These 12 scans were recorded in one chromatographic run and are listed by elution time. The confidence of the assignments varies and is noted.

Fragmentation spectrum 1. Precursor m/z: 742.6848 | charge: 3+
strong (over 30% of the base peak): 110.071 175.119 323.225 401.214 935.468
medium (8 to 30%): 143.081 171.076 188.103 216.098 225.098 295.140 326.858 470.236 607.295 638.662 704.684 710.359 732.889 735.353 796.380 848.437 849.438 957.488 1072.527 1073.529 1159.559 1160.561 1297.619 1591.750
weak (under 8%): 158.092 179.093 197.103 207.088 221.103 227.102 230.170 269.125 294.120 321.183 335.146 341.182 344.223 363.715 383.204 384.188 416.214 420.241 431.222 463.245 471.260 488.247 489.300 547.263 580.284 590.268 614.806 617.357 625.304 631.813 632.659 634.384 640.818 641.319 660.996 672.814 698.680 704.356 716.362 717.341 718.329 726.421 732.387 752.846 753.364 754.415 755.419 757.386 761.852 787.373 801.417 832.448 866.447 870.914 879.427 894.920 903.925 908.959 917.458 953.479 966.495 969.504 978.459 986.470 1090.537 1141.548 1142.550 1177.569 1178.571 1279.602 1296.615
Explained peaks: y1 +R (175.12), y3 +PE (401.21), y4 +S (488.25), y5 +H (625.30), y6 +Q (753.36), y7 +I (866.45), y8 +S (953.48), y9 +H (1090.54), b3 +(tmtpro)-NTP (617.36), b5 +SQ (832.45), b6 +H (969.50), y1-NH3 (158.09), y3-H2O (383.20), y3-NH3 (384.19), y4-H2O (470.24), y5-H2O (607.30), y6-H2O (735.35), y7-H2O (848.44), y8-H2O (935.47), y9-H2O (1072.53), y10-H3PO4 (1159.56), y10-H3PO4++ (580.28), y11-H3PO4 (1296.62), b9-H3PO4++ (631.81), Imm-H (110.07), y7-H2O isotope (849.44), y9-H2O isotope (1073.53), y11-H3PO4 isotope (1297.62)
Matches: {"(tmtpro)-NTPSQHS(ph)HSIQHSPER": "about even, 55%", "(tmtpro)-NTPSQHSHS(ph)IQHSPER": "less likely, 25%", "(tmtpro)-NTPSQHSHSIQHS(ph)PER": "less likely, 20%"}

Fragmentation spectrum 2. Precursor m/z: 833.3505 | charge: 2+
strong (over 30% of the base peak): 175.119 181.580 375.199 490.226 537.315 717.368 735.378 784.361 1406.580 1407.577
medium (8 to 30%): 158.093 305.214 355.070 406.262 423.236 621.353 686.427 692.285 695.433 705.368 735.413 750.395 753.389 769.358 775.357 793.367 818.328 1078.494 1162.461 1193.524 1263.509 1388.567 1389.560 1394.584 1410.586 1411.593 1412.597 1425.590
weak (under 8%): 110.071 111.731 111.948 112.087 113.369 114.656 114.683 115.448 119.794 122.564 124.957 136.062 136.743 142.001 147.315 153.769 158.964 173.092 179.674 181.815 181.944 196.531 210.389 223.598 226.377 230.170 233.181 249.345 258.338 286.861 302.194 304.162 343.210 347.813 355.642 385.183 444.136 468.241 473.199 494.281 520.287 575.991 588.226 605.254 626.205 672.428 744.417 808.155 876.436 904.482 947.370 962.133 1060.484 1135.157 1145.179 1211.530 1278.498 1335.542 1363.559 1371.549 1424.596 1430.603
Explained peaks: y1 +R (175.12), y2 +E (304.16), y3 +A (375.20), y4 +D (490.23), y5 +D (605.25), y6 +S (692.29), b1 +(tmtpro)-T (406.26), b3 +SQ (621.35), b4 +E (750.40), y1-NH3 (158.09), y4-NH3 (473.20), y5-NH3 (588.23), y8-H3PO4 (818.33), y9-H3PO4 (947.37), y11-H3PO4 (1162.46), b6-H3PO4 (876.44), b8-H3PO4 (1078.49), b9-H3PO4 (1193.52), prec-H3PO4++ (784.36), Imm-R-NH3 (112.09), whole tag (305.21)
Matches: {"(tmtpro)-TSQEGS(ph)SDDAER": "almost certain, 98%"}

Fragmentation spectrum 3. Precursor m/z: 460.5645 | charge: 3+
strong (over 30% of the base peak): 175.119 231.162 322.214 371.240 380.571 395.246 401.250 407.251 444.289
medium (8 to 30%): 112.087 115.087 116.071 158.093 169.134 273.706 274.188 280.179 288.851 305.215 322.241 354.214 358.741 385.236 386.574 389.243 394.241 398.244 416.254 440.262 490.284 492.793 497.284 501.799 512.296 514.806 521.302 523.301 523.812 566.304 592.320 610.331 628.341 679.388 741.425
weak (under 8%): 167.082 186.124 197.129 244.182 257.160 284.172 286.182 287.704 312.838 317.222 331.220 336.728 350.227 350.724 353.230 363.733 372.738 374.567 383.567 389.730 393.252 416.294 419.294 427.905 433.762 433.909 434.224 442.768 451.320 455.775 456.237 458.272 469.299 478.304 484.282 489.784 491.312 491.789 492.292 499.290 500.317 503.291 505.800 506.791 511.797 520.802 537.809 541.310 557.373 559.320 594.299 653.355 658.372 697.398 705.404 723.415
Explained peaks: y1 +R (175.12), y2 +V (274.19), y3 +P (371.24), y3++ (186.12), b1++ +(tmtpro)-R (231.16), b2++ +L (287.70), y1-NH3 (158.09), y2-NH3 (257.16), y3-H2O (353.23), y3-NH3 (354.21), y4-H3PO4 (440.26), y5-H3PO4 (541.31), b2-NH3 (557.37), b3-H3PO4++ (322.21), b4-H3PO4++ (372.74), b5-H3PO4++ (456.24), prec-H3PO4+++ (427.91), Imm-R-NH3 (112.09), whole tag (305.22)
Matches: {"(tmtpro)-RLS(ph)TS(ph)PVR": "highly likely, 90%"}

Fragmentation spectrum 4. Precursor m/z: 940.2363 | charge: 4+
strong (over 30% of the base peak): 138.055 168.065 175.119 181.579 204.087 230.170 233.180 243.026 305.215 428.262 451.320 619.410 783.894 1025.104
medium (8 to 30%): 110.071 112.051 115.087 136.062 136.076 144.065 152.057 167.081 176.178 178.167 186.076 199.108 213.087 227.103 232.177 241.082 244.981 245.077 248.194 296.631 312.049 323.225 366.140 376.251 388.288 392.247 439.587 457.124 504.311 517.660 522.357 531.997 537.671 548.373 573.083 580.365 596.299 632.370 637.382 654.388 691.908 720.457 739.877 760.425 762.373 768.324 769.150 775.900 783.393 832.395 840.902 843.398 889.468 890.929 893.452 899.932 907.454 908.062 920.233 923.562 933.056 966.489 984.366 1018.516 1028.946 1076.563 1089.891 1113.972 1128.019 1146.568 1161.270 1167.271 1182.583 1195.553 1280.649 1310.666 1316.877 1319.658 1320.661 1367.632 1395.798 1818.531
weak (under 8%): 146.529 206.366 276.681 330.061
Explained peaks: y1 +K(tmtpro) (451.32), y2 +E (580.37), y8+++ (654.39), b1 +(tmtpro)-A (376.25), b2 +Q (504.31), b3 +Q (632.37), b4 +Q (760.43), b5 +E (889.47), b6 +E (1018.52), b7 +Q (1146.57), whole tag (305.22)
Matches: {"(tmtpro)-AQQQEEQGS(ph)VNDVK(tmtpro)EEEK(tmtpro)EEK(tmtpro)": "highly likely, 90%"}

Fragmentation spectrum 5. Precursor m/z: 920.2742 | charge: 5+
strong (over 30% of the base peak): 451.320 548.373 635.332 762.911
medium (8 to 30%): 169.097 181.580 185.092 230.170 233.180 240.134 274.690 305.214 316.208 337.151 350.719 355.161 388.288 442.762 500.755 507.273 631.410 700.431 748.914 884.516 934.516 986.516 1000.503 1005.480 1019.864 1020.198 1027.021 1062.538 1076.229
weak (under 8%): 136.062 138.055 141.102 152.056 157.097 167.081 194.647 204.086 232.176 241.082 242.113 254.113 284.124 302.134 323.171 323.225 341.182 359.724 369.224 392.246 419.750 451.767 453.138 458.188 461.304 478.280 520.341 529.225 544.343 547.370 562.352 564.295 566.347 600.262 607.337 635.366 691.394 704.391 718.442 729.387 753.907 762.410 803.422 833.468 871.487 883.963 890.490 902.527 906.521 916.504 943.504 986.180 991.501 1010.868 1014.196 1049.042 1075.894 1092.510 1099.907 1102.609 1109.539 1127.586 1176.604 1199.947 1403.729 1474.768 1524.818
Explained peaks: y1 +K(tmtpro) (451.32), y2 +P (548.37), y2++ (274.69), y3 +T(ph) (729.39), y6 +PSS (1000.50), y6++ (500.76), b1 +(tmtpro)-S (392.25), b2 +D (507.27), b3 +G (564.30), b4 +A (635.33), b6 +PA (803.42), b8 +SD (1005.48), b9 +S (1092.51), b10 +K(tmtpro) (1524.82), b10++ (762.91), b15++ (991.50), b16++ +A (1027.02), b17++ +A (1062.54), b22+++ (986.18), b23+++ +T (1019.86), b25+++ +PA (1075.89), b29+++ (1199.95), y3-H3PO4 (631.41), y3-H3PO4++ (316.21), y4-H3PO4 (718.44), y4-H3PO4++ (359.72), y6-H3PO4 (902.53), y6-H3PO4++ (451.77), y8-H3PO4 (1102.61), b10-H2O++ (753.91), a4 (607.34), int AP-CO (141.10), int PS-CO (157.10), int PS-H2O (167.08), int AP (169.10), int PS (185.09), int APA (240.13), int PGS (242.11), int ATE-H2O (284.12), int ATE (302.13), int TPAA (341.18), int PSST(ph) (453.14), int PASDS (458.19), int SK(tmtpro) (520.34), int PGSSEA (529.23), int K(tmtpro)E-H2O (544.34), int K(tmtpro)E (562.35), int DSK(tmtpro) (635.37), int PSSK(tmtpro)E (833.47), int PASDSK(tmtpro) (890.49), int PSSK(tmtpro)ET (934.52), whole tag (305.21), b22+++ isotope (986.52), b23+++ isotope (1020.20), b25+++ isotope (1076.23)
Matches: {"(tmtpro)-SDGAPASDSK(tmtpro)PGSSEAAPSSK(tmtpro)ETPAATEAPSST(ph)PK(tmtpro)": "almost certain, 99%"}

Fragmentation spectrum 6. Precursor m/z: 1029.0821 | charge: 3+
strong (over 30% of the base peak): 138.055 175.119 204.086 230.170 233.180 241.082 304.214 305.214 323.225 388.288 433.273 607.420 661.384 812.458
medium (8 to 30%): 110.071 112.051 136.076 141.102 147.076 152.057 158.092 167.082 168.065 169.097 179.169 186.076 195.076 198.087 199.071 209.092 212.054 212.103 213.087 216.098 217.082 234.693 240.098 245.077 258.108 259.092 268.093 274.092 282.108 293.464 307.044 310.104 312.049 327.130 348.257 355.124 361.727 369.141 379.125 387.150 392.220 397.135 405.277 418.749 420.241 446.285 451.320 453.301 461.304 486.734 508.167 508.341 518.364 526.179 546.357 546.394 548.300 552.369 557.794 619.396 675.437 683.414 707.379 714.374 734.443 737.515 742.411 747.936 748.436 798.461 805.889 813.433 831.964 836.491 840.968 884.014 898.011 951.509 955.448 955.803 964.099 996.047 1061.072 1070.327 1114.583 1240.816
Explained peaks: y1 +R (175.12), y2 +K(tmtpro) (607.42), y2++ (304.21), y3++ +D (361.73), y4 +N (836.49), y4++ (418.75), y5 +D (951.51), y6 +Y (1114.58), y6++ (557.79), b1 +(tmtpro)-Q (433.27), b2 +I (546.36), b3 +D (661.38), y1-NH3 (158.09), a1 (405.28), a2 (518.36), Imm-Y (136.08), whole tag (305.21)
Matches: {"(tmtpro)-QIDS(ph)S(ph)EEDDDEEDYDNDK(tmtpro)R": "almost certain, 99%"}

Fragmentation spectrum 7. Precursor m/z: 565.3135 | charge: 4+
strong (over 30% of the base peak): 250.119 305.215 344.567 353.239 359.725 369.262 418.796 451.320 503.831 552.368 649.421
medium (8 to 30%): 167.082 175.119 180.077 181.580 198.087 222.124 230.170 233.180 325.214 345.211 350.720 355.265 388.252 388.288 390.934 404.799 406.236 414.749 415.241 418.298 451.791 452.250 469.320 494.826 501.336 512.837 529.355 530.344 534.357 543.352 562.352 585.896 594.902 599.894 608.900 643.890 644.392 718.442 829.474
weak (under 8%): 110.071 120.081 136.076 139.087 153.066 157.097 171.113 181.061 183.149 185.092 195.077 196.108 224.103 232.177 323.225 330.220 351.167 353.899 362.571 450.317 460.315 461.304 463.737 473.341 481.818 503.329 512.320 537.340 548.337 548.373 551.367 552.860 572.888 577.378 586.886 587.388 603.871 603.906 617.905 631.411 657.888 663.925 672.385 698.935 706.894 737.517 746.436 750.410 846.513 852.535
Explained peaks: y1 +K(tmtpro) (451.32), y2 +T (552.37), y3 +P (649.42), y3++ (325.21), b1 +(tmtpro)-K(tmtpro) (737.52), b1++ (369.26), b2++ +V (418.80), b3++ +T (469.32), b6++ +S(ph)PL (657.89), y2-H2O (534.36), y3-H2O (631.41), y4-H3PO4 (718.44), y4-H3PO4++ (359.73), y5-H2O++ (463.74), b3-H2O++ (460.32), b4-H3PO4++ (503.83), b6-H3PO4++ (608.90), whole tag (305.22)
Matches: {"(tmtpro)-K(tmtpro)VTS(ph)PLQS(ph)PTK(tmtpro)": "highly likely, 90%", "(tmtpro)-K(tmtpro)VT(ph)SPLQS(ph)PTK(tmtpro)": "less likely, 10%"}

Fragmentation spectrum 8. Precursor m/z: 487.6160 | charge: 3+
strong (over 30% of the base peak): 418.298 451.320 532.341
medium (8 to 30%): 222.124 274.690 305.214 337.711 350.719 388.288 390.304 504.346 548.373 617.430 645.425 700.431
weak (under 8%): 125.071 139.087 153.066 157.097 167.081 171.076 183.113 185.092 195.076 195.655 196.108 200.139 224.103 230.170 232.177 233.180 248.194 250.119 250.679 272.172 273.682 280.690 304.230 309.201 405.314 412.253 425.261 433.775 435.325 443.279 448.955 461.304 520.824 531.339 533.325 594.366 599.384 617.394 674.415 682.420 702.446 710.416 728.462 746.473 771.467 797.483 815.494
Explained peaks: y1 +K(tmtpro) (451.32), y2 +P (548.37), y2++ (274.69), b1 +(tmtpro)-L (418.30), b2 +N (532.34), b3 +L (645.43), b4 +T (746.47), y3-H3PO4 (617.39), y3-H3PO4++ (309.20), b4-H2O (728.46), b5-H3PO4 (815.49), a1 (390.30), a2 (504.35), a3 (617.43), whole tag (305.21)
Matches: {"(tmtpro)-LNLTS(ph)PK(tmtpro)": "almost certain, 99%"}

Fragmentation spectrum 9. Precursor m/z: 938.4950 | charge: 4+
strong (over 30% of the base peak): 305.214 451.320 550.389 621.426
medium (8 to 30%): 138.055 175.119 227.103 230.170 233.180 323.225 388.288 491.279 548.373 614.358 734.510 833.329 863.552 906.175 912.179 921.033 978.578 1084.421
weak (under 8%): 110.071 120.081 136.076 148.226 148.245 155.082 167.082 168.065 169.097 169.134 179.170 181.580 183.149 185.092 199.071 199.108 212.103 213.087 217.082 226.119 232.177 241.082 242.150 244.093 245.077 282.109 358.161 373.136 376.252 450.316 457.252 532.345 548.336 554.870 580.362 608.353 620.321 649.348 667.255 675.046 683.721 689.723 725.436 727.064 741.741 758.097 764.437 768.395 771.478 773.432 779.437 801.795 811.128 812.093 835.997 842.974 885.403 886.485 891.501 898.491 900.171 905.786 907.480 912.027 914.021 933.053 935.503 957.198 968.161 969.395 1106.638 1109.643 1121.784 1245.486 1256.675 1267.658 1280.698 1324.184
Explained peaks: y1 +K(tmtpro) (451.32), y2 +V (550.39), y3 +A (621.43), y4 +I (734.51), y5 +E (863.55), y6 +D (978.58), y7 +Q (1106.64), b1 +(tmtpro)-A (376.25), b2 +D (491.28), b3 +E (620.32), b5 +GK(tmtpro) (1109.64), b6++ +K(tmtpro) (771.48), b7++ +E (836.00), b9-H3PO4++ (921.03), int DEI (358.16), int QDE (373.14), whole tag (305.21)
Matches: {"(tmtpro)-ADEGK(tmtpro)K(tmtpro)ETS(ph)PES(ph)SLIQDEIAVK(tmtpro)": "about even, 40%", "(tmtpro)-ADEGK(tmtpro)K(tmtpro)ETS(ph)PESS(ph)LIQDEIAVK(tmtpro)": "about even, 40%", "(tmtpro)-ADEGK(tmtpro)K(tmtpro)ET(ph)SPES(ph)SLIQDEIAVK(tmtpro)": "less likely, 5%", "(tmtpro)-ADEGK(tmtpro)K(tmtpro)ET(ph)SPESS(ph)LIQDEIAVK(tmtpro)": "less likely, 5%"}

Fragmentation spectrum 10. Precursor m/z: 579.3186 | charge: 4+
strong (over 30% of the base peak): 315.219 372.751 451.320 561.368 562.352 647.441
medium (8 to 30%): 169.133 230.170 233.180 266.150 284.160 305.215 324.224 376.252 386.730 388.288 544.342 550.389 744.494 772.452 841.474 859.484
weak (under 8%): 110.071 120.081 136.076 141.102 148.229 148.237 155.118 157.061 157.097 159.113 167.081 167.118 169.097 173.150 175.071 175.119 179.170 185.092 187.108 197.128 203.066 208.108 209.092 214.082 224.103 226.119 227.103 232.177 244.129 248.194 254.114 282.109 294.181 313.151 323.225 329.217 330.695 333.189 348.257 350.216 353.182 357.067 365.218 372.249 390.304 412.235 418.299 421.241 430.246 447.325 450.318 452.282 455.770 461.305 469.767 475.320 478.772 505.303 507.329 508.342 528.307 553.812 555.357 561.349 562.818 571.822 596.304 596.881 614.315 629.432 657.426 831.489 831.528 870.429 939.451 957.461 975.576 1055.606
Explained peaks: y1 +K(tmtpro) (451.32), y2 +V (550.39), y3 +P (647.44), y3++ (324.22), y4 +P (744.49), y4++ (372.75), y5 +S (831.53), y7 +GS (975.58), b1 +(tmtpro)-A (376.25), b2 +V (475.32), b5 +S(ph)LD (870.43), b6 +S (957.46), y3-H2O (629.43), b3-H3PO4 (544.34), b4-H3PO4 (657.43), b5-H3PO4 (772.45), b6-H3PO4 (859.48), b6-H2O (939.45), b8-H3PO4 (1055.61), a1 (348.26), a2 (447.33), int SVG-H2O (226.12), int SVG (244.13), int SPV-H2O (266.15), int SPV (284.16), int PPV (294.18), whole tag (305.22)
Matches: {"(tmtpro)-AVS(ph)LDSPVSVGSSPPVK(tmtpro)": "almost certain, 99%"}

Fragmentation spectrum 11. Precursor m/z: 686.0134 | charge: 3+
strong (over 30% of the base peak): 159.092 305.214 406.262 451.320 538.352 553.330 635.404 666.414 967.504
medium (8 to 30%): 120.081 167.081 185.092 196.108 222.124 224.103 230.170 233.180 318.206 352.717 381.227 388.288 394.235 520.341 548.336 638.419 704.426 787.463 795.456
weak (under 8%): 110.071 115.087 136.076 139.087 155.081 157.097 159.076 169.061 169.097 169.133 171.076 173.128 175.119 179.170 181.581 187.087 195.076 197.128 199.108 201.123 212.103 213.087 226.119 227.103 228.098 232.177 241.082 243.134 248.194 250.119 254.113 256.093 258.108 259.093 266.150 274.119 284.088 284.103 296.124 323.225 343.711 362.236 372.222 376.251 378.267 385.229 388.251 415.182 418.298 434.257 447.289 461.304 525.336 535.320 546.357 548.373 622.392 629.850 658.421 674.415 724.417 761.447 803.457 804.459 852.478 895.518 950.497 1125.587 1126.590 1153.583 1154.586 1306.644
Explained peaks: y1 +K(tmtpro) (451.32), y2 +S (538.35), y3 +P (635.40), y3++ (318.21), b1 +(tmtpro)-T (406.26), b2 +F (553.33), b3 +L (666.41), b4 +E (795.46), b5 +G (852.48), b6 +D (967.50), b7 +W (1153.58), y2-H2O (520.34), y4-H3PO4 (704.43), y4-H3PO4++ (352.72), b2-H2O (535.32), a1 (378.27), a2 (525.34), a3 (638.42), a7 (1125.59), int PS-CO (157.10), int PS-H2O (167.08), int PS (185.09), int LE (243.13), int LEGD (415.18), Imm-F (120.08), Imm-W (159.09), whole tag (305.21)
Matches: {"(tmtpro)-TFLEGDWTS(ph)PSK(tmtpro)": "almost certain, 99%"}

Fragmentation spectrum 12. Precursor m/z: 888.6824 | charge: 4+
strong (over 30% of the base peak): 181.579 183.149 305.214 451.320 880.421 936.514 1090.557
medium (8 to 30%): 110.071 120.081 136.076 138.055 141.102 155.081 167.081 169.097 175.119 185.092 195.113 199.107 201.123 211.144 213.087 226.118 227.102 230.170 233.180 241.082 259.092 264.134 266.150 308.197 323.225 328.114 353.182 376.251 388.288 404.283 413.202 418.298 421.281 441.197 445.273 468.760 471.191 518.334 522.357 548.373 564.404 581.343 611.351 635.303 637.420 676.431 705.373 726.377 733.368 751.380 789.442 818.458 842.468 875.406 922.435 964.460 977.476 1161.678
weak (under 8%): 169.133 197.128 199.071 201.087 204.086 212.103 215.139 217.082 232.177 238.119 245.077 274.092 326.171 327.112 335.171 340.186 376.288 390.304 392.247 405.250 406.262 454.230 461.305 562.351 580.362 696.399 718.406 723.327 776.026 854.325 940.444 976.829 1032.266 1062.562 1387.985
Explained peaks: y1 +K(tmtpro) (451.32), y2 +C(cam) (611.35), y3 +D (726.38), y5 +PL (936.51), y5++ (468.76), b1 +(tmtpro)-T (406.26), b4 +EES (751.38), b5 +E (880.42), b6 +P (977.48), b7 +L (1090.56), b4-H2O (733.37), a7 (1062.56), int PLP (308.20), int LPD (326.17), int PDD (328.11), int EPL (340.19), int PPLP (405.25), int LPDD (441.20), int PPLPDD (635.30), whole tag (305.21)
Matches: {"(tmtpro)-TEESEPLPSC(cam)PGS(ph)PPLPDDLLPLDC(cam)K(tmtpro)": "more likely than not, 65%", "(tmtpro)-TEESEPLPS(ph)C(cam)PGSPPLPDDLLPLDC(cam)K(tmtpro)": "less likely, 20%"}

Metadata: Source species: Homo sapiens. Recorded for this sample: material: cortical organoids. enzyme=trypsin. Acquisition: HCD on Orbitrap Fusion Lumos.